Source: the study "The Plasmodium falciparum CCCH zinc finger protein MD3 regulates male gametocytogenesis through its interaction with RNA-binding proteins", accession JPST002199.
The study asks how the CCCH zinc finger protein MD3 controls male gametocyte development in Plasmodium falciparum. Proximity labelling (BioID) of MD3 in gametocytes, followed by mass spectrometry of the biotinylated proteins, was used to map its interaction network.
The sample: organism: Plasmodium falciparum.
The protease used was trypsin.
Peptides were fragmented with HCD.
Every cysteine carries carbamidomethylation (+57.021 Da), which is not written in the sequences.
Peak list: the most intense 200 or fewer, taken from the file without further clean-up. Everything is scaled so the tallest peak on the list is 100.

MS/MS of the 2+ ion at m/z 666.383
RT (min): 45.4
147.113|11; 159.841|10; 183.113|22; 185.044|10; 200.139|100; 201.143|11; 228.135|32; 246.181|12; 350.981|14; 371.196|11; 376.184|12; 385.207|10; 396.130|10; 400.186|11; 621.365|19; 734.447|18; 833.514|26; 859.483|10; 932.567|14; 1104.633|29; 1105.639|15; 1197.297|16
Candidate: NLGDVVLFDIVK (confidence 99%)
Mods: none | Molecular formula: C62H102N14O18 | Intensity explained: 72% | Bond coverage: 7 of 11 | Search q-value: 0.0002 | Residues whose order the peaks leave open: N1-L2, G3-D4, F8-I10
Fragment annotation:
147.113: y1 +K
246.181: y2 +V
621.365: y5 +FDI
734.447: y6 +L
833.514: y7 +V
1104.633: y10 +GDV
228.135: b2 +NL
400.186: b4 +GD
200.139: a2
371.196: GDVV internal
385.207: LGDV internal
201.143: a2 isotope
1105.639: y10 isotope